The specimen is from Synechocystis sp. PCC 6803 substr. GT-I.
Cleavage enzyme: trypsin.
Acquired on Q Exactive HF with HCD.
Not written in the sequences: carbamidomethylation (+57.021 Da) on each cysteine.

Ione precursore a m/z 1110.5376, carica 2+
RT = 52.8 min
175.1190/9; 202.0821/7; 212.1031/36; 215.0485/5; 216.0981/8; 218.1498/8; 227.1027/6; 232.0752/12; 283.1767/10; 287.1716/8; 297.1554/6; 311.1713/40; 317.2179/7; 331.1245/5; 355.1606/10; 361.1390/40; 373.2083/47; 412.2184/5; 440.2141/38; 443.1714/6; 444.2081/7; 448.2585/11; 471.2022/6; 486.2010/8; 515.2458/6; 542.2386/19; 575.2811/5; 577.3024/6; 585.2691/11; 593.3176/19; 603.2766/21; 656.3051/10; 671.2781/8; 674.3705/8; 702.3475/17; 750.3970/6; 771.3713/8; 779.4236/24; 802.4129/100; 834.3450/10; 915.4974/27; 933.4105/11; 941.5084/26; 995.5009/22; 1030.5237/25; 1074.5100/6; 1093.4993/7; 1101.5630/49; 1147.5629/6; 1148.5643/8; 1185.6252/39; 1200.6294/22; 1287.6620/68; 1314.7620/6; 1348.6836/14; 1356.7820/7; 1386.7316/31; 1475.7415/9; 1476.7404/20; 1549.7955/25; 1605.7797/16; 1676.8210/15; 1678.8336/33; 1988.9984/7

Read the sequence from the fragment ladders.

Precursor m/z = 1110.5376, charge = 2+, neutral mass = 2219.061 Da.

y ions: C-terminus first, starting mass water plus a proton (19.018):
y2 218.1498: +199.1320 = a gap, perhaps A + K
y3 317.2179: +99.0681 = V
y4 448.2585: +131.0406 = M
y5 577.3024: +129.0439 = E
y7 802.4129: +225.1105 = a gap, perhaps P + Q
y8 915.4974: +113.0845 = L/I
y9 1030.5237: +115.0263 = D
y10 1101.5630: +71.0393 = A
y11 1200.6294: +99.0664 = V
y12 1287.6620: +87.0326 = S
y13 1386.7316: +99.0696 = V
y14 1549.7955: +163.0639 = Y
y15 1678.8336: +129.0381 = E
y ion 1988.9984: +310.1648 = a gap of unknown composition
Last y -> MH+ (whole peptide): 231.07 = a gap, perhaps A + C(+57.02)

In the b series, reading runs from the N-terminus and begins at a proton (1.007):
b2 232.0752: +231.0679 = a gap, perhaps A + C(+57.02)
b4 443.1714: +211.0962 = a gap, perhaps N + P
b5 542.2386: +99.0672 = V
b6 671.2781: +129.0395 = E
b7 834.3450: +163.0669 = Y
b8 933.4105: +99.0655 = V

Sequence with mass gaps: [231.0679][211.0962]VEYVSVADL[225.1105]EMV[199.1320]. Any L could be I.

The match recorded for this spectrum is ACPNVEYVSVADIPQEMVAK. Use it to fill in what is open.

231.0679 Da is AC[+57.0215], whose residues add up to 231.068.
211.0962 Da is PN, whose residues add up to 211.096.
225.1105 Da is PQ, whose residues add up to 225.111.
199.1320 Da is AK, whose residues add up to 199.132.
Its calculated mass is 2219.060 Da, and the precursor gives 2219.061.

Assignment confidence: 99%
Peaks accounted for: 802.4129 -> y(7) | 1287.6620 -> y(12) | 1101.5630 -> y(10) | 311.1713 -> int(PNV) | 440.2141 -> int(PNVE) | 212.1031 -> int(PN) | 1678.8336 -> y(15) | 1386.7316 -> y(13) | 915.4974 -> y(8) | 1549.7955 -> y(14) | 1030.5237 -> y(9) | 1200.6294 -> y(11) | 603.2766 -> int(PNVEY) | 542.2386 -> b(5) | 702.3475 -> int(PNVEYV) | 232.0752 -> b(2) | 933.4105 -> b(8) | 585.2691 -> int(PQEMV) | 448.2585 -> y(4) | 355.1606 -> int(PQE) | 656.3051 -> int(PQEMVA) | 834.3450 -> b(7) | 486.2010 -> int(PQEM) | 218.1498 -> y(2) | 671.2781 -> b(6) | 1988.9984 -> y(18) | 317.2179 -> y(3) | 471.2022 -> int(CPNV) | 443.1714 -> b(4) | 577.3024 -> y(5)